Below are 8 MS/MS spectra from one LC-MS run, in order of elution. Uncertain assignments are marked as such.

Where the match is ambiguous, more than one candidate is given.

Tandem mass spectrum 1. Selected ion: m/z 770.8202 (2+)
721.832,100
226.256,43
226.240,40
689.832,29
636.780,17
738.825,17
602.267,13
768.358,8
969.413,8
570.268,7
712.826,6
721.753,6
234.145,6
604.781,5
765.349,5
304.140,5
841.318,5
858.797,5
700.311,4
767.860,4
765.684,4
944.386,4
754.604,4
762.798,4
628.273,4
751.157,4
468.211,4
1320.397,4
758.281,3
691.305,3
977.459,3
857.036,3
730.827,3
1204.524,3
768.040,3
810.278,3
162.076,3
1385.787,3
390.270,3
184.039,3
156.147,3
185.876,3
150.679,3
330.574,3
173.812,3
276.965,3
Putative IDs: {"AVS[Phospho]PHKDEESM[Oxidation]SK": "near certain, 99%"}
Mods: phosphorylation on S3 and oxidation on M11
Molecular formula: C59H98N17O27PS
Calculated monoisotopic mass: 1539.6276 Da
Labelled peaks:
721.832,100 [precursor-H3PO4++]
226.256,43 [unknown]
226.240,40 [unknown]
689.832,29 [unknown]
636.780,17 [y11-H3PO4++]
738.825,17 [precursor-CH4SO++]
602.267,13 [y10++]
768.358,8 [unknown]
969.413,8 [y8]
570.268,7 [y10-CH4SO++]
712.826,6 [unknown]
721.753,6 [unknown]
234.145,6 [y2]
604.781,5 [unknown]
765.349,5 [unknown]
304.140,5 [unknown]
841.318,5 [y7]
858.797,5 [unknown]
700.311,4 [b6]
767.860,4 [unknown]
765.684,4 [unknown]
944.386,4 [b8]
754.604,4 [unknown]
762.798,4 [unknown]
628.273,4 [unknown]
751.157,4 [unknown]
468.211,4 [y4]
1320.397,4 [unknown]
758.281,3 [unknown]
691.305,3 [unknown]
977.459,3 [unknown]
857.036,3 [unknown]
730.827,3 [unknown]
1204.524,3 [unknown]
768.040,3 [unknown]
810.278,3 [unknown]
162.076,3 [unknown]
1385.787,3 [unknown]
390.270,3 [unknown]
184.039,3 [unknown]
156.147,3 [unknown]
185.876,3 [unknown]
150.679,3 [unknown]
330.574,3 [unknown]
173.812,3 [unknown]
276.965,3 [unknown]

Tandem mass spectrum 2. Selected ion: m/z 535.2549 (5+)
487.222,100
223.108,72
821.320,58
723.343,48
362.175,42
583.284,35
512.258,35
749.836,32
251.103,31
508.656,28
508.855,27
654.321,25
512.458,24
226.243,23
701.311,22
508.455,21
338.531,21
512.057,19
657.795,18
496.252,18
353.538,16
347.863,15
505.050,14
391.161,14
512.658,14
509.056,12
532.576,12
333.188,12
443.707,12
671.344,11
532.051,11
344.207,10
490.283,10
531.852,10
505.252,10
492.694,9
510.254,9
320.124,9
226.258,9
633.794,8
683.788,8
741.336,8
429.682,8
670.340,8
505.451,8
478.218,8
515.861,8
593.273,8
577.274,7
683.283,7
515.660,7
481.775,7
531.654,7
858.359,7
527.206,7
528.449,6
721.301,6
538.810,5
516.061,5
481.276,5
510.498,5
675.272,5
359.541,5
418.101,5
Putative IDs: {"KKPTEKPST[Phospho]PPSEEVVHDEDSQK": "toss-up, 45%", "KKPTEKPS[Phospho]TPPSEEVVHDEDSQK": "long shot, 35%", "KKPT[Phospho]EKPSTPPSEEVVHDEDSQK": "long shot, 10%"}
Labelled peaks for the leading candidate:
487.222,100 [unknown]
223.108,72 [unknown]
821.320,58 [unknown]
723.343,48 [unknown]
362.175,42 [unknown]
583.284,35 [unknown]
512.258,35 [unknown]
749.836,32 [y13++]
251.103,31 [unknown]
508.656,28 [unknown]
508.855,27 [unknown]
654.321,25 [unknown]
512.458,24 [unknown]
226.243,23 [unknown]
701.311,22 [y12++]
508.455,21 [unknown]
338.531,21 [unknown]
512.057,19 [unknown]
657.795,18 [y11++]
496.252,18 [unknown]
353.538,16 [unknown]
347.863,15 [unknown]
505.050,14 [unknown]
391.161,14 [unknown]
512.658,14 [unknown]
509.056,12 [unknown]
532.576,12 [y14+++]
333.188,12 [unknown]
443.707,12 [unknown]
671.344,11 [unknown]
532.051,11 [precursor-NH3^5 M+1]
344.207,10 [unknown]
490.283,10 [b9-H3PO4++]
531.852,10 [precursor-NH3^5]
505.252,10 [unknown]
492.694,9 [unknown]
510.254,9 [unknown]
320.124,9 [unknown]
226.258,9 [unknown]
633.794,8 [unknown]
683.788,8 [unknown]
741.336,8 [unknown]
429.682,8 [y7++]
670.340,8 [unknown]
505.451,8 [unknown]
478.218,8 [unknown]
515.861,8 [precursor-H3PO4^5 M+1]
593.273,8 [y10++]
577.274,7 [unknown]
683.283,7 [unknown]
515.660,7 [precursor-H3PO4^5]
481.775,7 [unknown]
531.654,7 [precursor-H2O^5]
858.359,7 [y7]
527.206,7 [unknown]
528.449,6 [unknown]
721.301,6 [y6]
538.810,5 [b10-H3PO4++]
516.061,5 [precursor-H3PO4^5 M+2]
481.276,5 [unknown]
510.498,5 [unknown]
675.272,5 [unknown]
359.541,5 [unknown]
418.101,5 [unknown]

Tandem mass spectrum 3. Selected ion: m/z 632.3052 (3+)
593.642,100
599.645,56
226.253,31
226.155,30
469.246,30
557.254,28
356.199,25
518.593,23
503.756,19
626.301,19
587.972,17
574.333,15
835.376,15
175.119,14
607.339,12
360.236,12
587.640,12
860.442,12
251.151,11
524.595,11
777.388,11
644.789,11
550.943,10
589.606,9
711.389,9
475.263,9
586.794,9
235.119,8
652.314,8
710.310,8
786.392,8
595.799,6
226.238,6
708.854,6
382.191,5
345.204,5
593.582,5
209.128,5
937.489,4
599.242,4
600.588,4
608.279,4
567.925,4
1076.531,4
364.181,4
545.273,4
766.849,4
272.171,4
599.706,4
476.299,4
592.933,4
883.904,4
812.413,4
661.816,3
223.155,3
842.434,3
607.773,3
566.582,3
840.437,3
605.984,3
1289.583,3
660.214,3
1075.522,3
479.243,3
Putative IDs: {"KPHLMPSS[Phospho]PEHVDGKR": "very likely, 95%"}
Mods: phosphorylation on S8
Molecular formula: C78H128N25O26PS
Calculated monoisotopic mass: 1893.8921 Da
Labelled peaks:
593.642,100 [unknown]
599.645,56 [precursor-H3PO4+++]
226.253,31 [unknown]
226.155,30 [b2]
469.246,30 [y8++]
557.254,28 [y14+++]
356.199,25 [y6++]
518.593,23 [unknown]
503.756,19 [y9-H3PO4++]
626.301,19 [precursor-H2O+++]
587.972,17 [unknown]
574.333,15 [y5]
835.376,15 [y14++]
175.119,14 [y1]
607.339,12 [b5]
360.236,12 [y3]
587.640,12 [unknown]
860.442,12 [b8-H3PO4]
251.151,11 [int. HL]
524.595,11 [unknown]
777.388,11 [unknown]
644.789,11 [y11++]
550.943,10 [unknown]
589.606,9 [y15+++]
711.389,9 [y6]
475.263,9 [y4]
586.794,9 [unknown]
235.119,8 [int. PH]
652.314,8 [unknown]
710.310,8 [y12++]
786.392,8 [y14-H3PO4++]
595.799,6 [y11-H3PO4++]
226.238,6 [unknown]
708.854,6 [unknown]
382.191,5 [int. HLM]
345.204,5 [b3-H2O]
593.582,5 [unknown]
209.128,5 [b2-NH3]
937.489,4 [y8]
599.242,4 [unknown]
600.588,4 [unknown]
608.279,4 [unknown]
567.925,4 [unknown]
1076.531,4 [unknown]
364.181,4 [unknown]
545.273,4 [unknown]
766.849,4 [y13++]
272.171,4 [unknown]
599.706,4 [unknown]
476.299,4 [b4]
592.933,4 [unknown]
883.904,4 [y15++]
812.413,4 [unknown]
661.816,3 [unknown]
223.155,3 [int. HL-CO]
842.434,3 [unknown]
607.773,3 [unknown]
566.582,3 [unknown]
840.437,3 [y7]
605.984,3 [unknown]
1289.583,3 [unknown]
660.214,3 [unknown]
1075.522,3 [unknown]
479.243,3 [int. PHLM]

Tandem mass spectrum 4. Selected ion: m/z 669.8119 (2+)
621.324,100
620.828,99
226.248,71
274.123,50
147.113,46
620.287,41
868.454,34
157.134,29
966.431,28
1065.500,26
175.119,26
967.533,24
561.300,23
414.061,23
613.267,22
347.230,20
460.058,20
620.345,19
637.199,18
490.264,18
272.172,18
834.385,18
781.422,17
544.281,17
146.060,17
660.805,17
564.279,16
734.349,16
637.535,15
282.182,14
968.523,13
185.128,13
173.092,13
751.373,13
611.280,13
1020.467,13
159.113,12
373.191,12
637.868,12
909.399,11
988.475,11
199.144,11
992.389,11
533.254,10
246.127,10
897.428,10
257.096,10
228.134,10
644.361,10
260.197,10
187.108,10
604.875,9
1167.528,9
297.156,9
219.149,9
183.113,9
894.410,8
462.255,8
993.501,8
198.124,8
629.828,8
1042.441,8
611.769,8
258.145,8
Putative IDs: {"LC[Carbamidomethyl]VSHS[Phospho]LDSLK": "near certain, 98%"}
Mods: carbamidomethylation on C2 and phosphorylation on S6
Molecular formula: C53H92N15O21PS
Calculated monoisotopic mass: 1337.6051 Da
Labelled peaks:
621.324,100 [precursor-H3PO4++ M+1]
620.828,99 [precursor-H3PO4++]
226.248,71 [unknown]
274.123,50 [b2]
147.113,46 [y1]
620.287,41 [unknown]
868.454,34 [y8-H3PO4]
157.134,29 [unknown]
966.431,28 [y8]
1065.500,26 [y9]
175.119,26 [unknown]
967.533,24 [unknown]
561.300,23 [unknown]
414.061,23 [unknown]
613.267,22 [y10++]
347.230,20 [y3]
460.058,20 [unknown]
620.345,19 [unknown]
637.199,18 [unknown]
490.264,18 [unknown]
272.172,18 [unknown]
834.385,18 [unknown]
781.422,17 [y7-H3PO4]
544.281,17 [unknown]
146.060,17 [unknown]
660.805,17 [precursor-H2O++]
564.279,16 [y10-H3PO4++]
734.349,16 [unknown]
637.535,15 [unknown]
282.182,14 [unknown]
968.523,13 [unknown]
185.128,13 [unknown]
173.092,13 [unknown]
751.373,13 [unknown]
611.280,13 [unknown]
1020.467,13 [unknown]
159.113,12 [unknown]
373.191,12 [b3]
637.868,12 [unknown]
909.399,11 [unknown]
988.475,11 [unknown]
199.144,11 [unknown]
992.389,11 [b8]
533.254,10 [y9++]
246.127,10 [a2]
897.428,10 [unknown]
257.096,10 [unknown]
228.134,10 [unknown]
644.361,10 [y6-H3PO4]
260.197,10 [y2]
187.108,10 [unknown]
604.875,9 [unknown]
1167.528,9 [unknown]
297.156,9 [unknown]
219.149,9 [unknown]
183.113,9 [unknown]
894.410,8 [b8-H3PO4]
462.255,8 [y4]
993.501,8 [unknown]
198.124,8 [unknown]
629.828,8 [unknown]
1042.441,8 [unknown]
611.769,8 [unknown]
258.145,8 [unknown]

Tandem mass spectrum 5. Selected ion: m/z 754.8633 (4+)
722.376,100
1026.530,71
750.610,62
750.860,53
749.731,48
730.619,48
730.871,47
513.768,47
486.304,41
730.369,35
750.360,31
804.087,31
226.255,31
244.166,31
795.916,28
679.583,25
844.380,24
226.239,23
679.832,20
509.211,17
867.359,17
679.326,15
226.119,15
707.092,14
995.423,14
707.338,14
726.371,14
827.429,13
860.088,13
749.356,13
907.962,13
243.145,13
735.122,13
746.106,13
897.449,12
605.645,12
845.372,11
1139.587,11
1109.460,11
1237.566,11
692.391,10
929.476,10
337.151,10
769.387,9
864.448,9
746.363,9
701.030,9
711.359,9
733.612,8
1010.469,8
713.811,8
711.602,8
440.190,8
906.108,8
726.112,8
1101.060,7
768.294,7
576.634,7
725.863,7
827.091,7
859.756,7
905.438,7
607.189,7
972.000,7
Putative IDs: {"SSQHS[Phospho]PLTGVQSHFSTGKPSERDPLTR": "very likely, 85%"}
Mods: phosphorylation on S5
Molecular formula: C124H199N40O46P
Calculated monoisotopic mass: 3015.4200 Da
Labelled peaks:
722.376,100 [y13++]
1026.530,71 [unknown]
750.610,62 [precursor-NH3++++]
750.860,53 [precursor-NH3++++ M+1]
749.731,48 [unknown]
730.619,48 [precursor-H3PO4++++ M+1]
730.871,47 [precursor-H3PO4++++ M+2]
513.768,47 [unknown]
486.304,41 [y4]
730.369,35 [precursor-H3PO4++++]
750.360,31 [precursor-H2O++++]
804.087,31 [y22+++]
226.255,31 [unknown]
244.166,31 [unknown]
795.916,28 [y14++]
679.583,25 [unknown]
844.380,24 [b23+++]
226.239,23 [unknown]
679.832,20 [unknown]
509.211,17 [b5-H3PO4]
867.359,17 [unknown]
679.326,15 [unknown]
226.119,15 [unknown]
707.092,14 [unknown]
995.423,14 [unknown]
707.338,14 [unknown]
726.371,14 [unknown]
827.429,13 [unknown]
860.088,13 [y23+++ M+1]
749.356,13 [unknown]
907.962,13 [y16++]
243.145,13 [unknown]
735.122,13 [unknown]
746.106,13 [unknown]
897.449,12 [unknown]
605.645,12 [y16+++]
845.372,11 [unknown]
1139.587,11 [unknown]
1109.460,11 [unknown]
1237.566,11 [unknown]
692.391,10 [unknown]
929.476,10 [unknown]
337.151,10 [unknown]
769.387,9 [unknown]
864.448,9 [y15++]
746.363,9 [unknown]
701.030,9 [unknown]
711.359,9 [unknown]
733.612,8 [unknown]
1010.469,8 [unknown]
713.811,8 [b13++]
711.602,8 [unknown]
440.190,8 [b4]
906.108,8 [unknown]
726.112,8 [unknown]
1101.060,7 [unknown]
768.294,7 [unknown]
576.634,7 [y15+++]
725.863,7 [unknown]
827.091,7 [unknown]
859.756,7 [y23+++]
905.438,7 [y24+++]
607.189,7 [b5]
972.000,7 [y17++]

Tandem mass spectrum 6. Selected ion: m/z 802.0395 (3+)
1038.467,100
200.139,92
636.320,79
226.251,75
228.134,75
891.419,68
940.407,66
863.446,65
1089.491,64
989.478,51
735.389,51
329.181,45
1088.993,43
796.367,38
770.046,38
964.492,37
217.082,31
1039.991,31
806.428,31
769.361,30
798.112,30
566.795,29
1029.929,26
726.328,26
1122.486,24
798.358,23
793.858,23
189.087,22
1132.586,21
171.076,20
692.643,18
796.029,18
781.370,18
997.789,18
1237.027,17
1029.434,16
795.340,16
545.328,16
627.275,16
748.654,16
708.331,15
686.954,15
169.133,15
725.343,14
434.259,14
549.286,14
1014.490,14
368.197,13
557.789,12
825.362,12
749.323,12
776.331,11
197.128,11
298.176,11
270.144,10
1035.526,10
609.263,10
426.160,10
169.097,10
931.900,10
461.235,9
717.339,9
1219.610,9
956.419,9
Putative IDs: {"NITPVPETEELS[Phospho]PNRADDQAK": "very likely, 90%"}
Mods: phosphorylation on S12
Molecular formula: C97H159N28O41P
Calculated monoisotopic mass: 2403.0955 Da
Labelled peaks:
1038.467,100 [y18++]
200.139,92 [a2]
636.320,79 [unknown]
226.251,75 [unknown]
228.134,75 [b2]
891.419,68 [y16-H3PO4++]
940.407,66 [y16++]
863.446,65 [unknown]
1089.491,64 [y19++ M+1]
989.478,51 [y18-H3PO4++]
735.389,51 [unknown]
329.181,45 [b3]
1088.993,43 [y19++]
796.367,38 [precursor-NH3+++]
770.046,38 [unknown]
964.492,37 [unknown]
217.082,31 [unknown]
1039.991,31 [unknown]
806.428,31 [unknown]
769.361,30 [unknown]
798.112,30 [unknown]
566.795,29 [unknown]
1029.929,26 [unknown]
726.328,26 [y19+++]
1122.486,24 [unknown]
798.358,23 [unknown]
793.858,23 [unknown]
189.087,22 [unknown]
1132.586,21 [unknown]
171.076,20 [unknown]
692.643,18 [y18+++]
796.029,18 [precursor-H2O+++]
781.370,18 [unknown]
997.789,18 [unknown]
1237.027,17 [unknown]
1029.434,16 [unknown]
795.340,16 [unknown]
545.328,16 [unknown]
627.275,16 [unknown]
748.654,16 [unknown]
708.331,15 [unknown]
686.954,15 [unknown]
169.133,15 [unknown]
725.343,14 [unknown]
434.259,14 [unknown]
549.286,14 [unknown]
1014.490,14 [y9]
368.197,13 [unknown]
557.789,12 [unknown]
825.362,12 [unknown]
749.323,12 [unknown]
776.331,11 [unknown]
197.128,11 [unknown]
298.176,11 [int. TPV]
270.144,10 [unknown]
1035.526,10 [unknown]
609.263,10 [unknown]
426.160,10 [unknown]
169.097,10 [unknown]
931.900,10 [y16-NH3++]
461.235,9 [y4]
717.339,9 [unknown]
1219.610,9 [unknown]
956.419,9 [unknown]

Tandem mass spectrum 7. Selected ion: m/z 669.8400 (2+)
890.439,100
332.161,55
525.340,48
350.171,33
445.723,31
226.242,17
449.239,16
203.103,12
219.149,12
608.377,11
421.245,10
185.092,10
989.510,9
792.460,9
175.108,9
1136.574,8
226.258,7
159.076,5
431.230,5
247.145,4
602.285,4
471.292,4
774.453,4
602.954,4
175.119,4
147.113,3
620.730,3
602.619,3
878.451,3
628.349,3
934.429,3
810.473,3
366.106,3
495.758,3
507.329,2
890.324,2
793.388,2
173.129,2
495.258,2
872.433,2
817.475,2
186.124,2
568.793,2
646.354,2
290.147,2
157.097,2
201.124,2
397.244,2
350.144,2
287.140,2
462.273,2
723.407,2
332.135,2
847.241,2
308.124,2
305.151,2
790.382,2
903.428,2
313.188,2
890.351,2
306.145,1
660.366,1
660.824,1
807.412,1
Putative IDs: {"TTFVPST[Phospho]PPALK": "very likely, 95%", "TTFVPS[Phospho]TPPALK": "long shot, 5%"}
Mods: phosphorylation on T7
Molecular formula: C59H96N13O20P
Calculated monoisotopic mass: 1337.6632 Da
Labelled peaks for the leading candidate:
890.439,100 [y8]
332.161,55 [b3-H2O]
525.340,48 [y5]
350.171,33 [b3]
445.723,31 [y8++]
226.242,17 [unknown]
449.239,16 [b4]
203.103,12 [b2]
219.149,12 [int. FV-CO]
608.377,11 [y6-H3PO4]
421.245,10 [a4]
185.092,10 [b2-H2O]
989.510,9 [y9]
792.460,9 [y8-H3PO4]
175.108,9 [a2]
1136.574,8 [y10]
226.258,7 [unknown]
159.076,5 [unknown]
431.230,5 [b4-H2O]
247.145,4 [int. FV]
602.285,4 [unknown]
471.292,4 [unknown]
774.453,4 [unknown]
602.954,4 [unknown]
175.119,4 [unknown]
147.113,3 [y1]
620.730,3 [unknown]
602.619,3 [unknown]
878.451,3 [unknown]
628.349,3 [unknown]
934.429,3 [unknown]
810.473,3 [unknown]
366.106,3 [int. PST[Phospho]]
495.758,3 [y9++ M+1]
507.329,2 [unknown]
890.324,2 [unknown]
793.388,2 [y7]
173.129,2 [unknown]
495.258,2 [y9++]
872.433,2 [y8-H2O]
817.475,2 [unknown]
186.124,2 [unknown]
568.793,2 [y10++]
646.354,2 [unknown]
290.147,2 [unknown]
157.097,2 [unknown]
201.124,2 [unknown]
397.244,2 [unknown]
350.144,2 [unknown]
287.140,2 [unknown]
462.273,2 [unknown]
723.407,2 [unknown]
332.135,2 [unknown]
847.241,2 [unknown]
308.124,2 [unknown]
305.151,2 [unknown]
790.382,2 [unknown]
903.428,2 [unknown]
313.188,2 [unknown]
890.351,2 [unknown]
306.145,1 [unknown]
660.366,1 [unknown]
660.824,1 [unknown]
807.412,1 [unknown]

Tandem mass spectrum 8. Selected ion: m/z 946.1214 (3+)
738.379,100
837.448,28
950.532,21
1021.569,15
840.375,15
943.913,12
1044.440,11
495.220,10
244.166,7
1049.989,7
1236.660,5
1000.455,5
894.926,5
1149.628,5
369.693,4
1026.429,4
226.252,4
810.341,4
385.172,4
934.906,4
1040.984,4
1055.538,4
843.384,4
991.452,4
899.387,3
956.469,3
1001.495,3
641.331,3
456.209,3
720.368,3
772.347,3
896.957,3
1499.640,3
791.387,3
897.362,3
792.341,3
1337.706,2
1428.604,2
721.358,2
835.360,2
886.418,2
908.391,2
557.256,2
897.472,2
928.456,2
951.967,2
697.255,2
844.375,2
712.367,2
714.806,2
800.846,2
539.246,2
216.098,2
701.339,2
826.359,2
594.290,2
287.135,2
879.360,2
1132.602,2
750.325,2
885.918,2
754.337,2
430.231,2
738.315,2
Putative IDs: {"SES[Phospho]ANKLSFPSAEATSQAIVPPNGEPK": "toss-up, 50%", "S[Phospho]ESANKLSFPSAEATSQAIVPPNGEPK": "toss-up, 50%"}
Labelled peaks for the leading candidate:
738.379,100 [y7]
837.448,28 [y8]
950.532,21 [y9]
1021.569,15 [y10]
840.375,15 [unknown]
943.913,12 [b18++]
1044.440,11 [b9]
495.220,10 [int. PPNGE]
244.166,7 [y2]
1049.989,7 [b20++]
1236.660,5 [y12]
1000.455,5 [b19++]
894.926,5 [b18-H3PO4++]
1149.628,5 [y11]
369.693,4 [y7++]
1026.429,4 [b9-H2O]
226.252,4 [unknown]
810.341,4 [b7]
385.172,4 [int. PSAE]
934.906,4 [b18-H2O++]
1040.984,4 [b20-H2O++]
1055.538,4 [unknown]
843.384,4 [unknown]
991.452,4 [b19-H2O++]
899.387,3 [b17-H2O++]
956.469,3 [unknown]
1001.495,3 [unknown]
641.331,3 [y6]
456.209,3 [int. PSAEA]
720.368,3 [y7-H2O]
772.347,3 [unknown]
896.957,3 [y18++]
1499.640,3 [b14]
791.387,3 [unknown]
897.362,3 [unknown]
792.341,3 [unknown]
1337.706,2 [y13]
1428.604,2 [b13]
721.358,2 [y7-NH3]
835.360,2 [b16-H2O++]
886.418,2 [unknown]
908.391,2 [b17++]
557.256,2 [int. PSAEAT]
897.472,2 [unknown]
928.456,2 [unknown]
951.967,2 [unknown]
697.255,2 [b6]
844.375,2 [unknown]
712.367,2 [b7-H3PO4]
714.806,2 [b13++]
800.846,2 [b15++]
539.246,2 [unknown]
216.098,2 [int. SQ]
701.339,2 [b14-H3PO4++]
826.359,2 [unknown]
594.290,2 [unknown]
287.135,2 [int. SQA]
879.360,2 [b8-H2O]
1132.602,2 [y11-NH3]
750.325,2 [b14++]
885.918,2 [unknown]
754.337,2 [unknown]
430.231,2 [y4]
738.315,2 [unknown]

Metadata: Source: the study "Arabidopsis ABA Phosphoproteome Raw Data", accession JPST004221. Source species: Arabidopsis thaliana. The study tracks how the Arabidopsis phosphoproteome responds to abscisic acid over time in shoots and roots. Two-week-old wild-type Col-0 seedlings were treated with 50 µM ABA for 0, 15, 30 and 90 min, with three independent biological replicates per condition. Experimental condition: strain: Col-0; genotype: wild type; material: shoot; treatment: abscisic acid (ABA); dose: 50 µM; time: 90 min; extract: phosphopeptide enrichment (HAMMOC). The enzyme used for digestion was trypsin. Acquisition details: instrument Q Exactive, fragmentation HCD.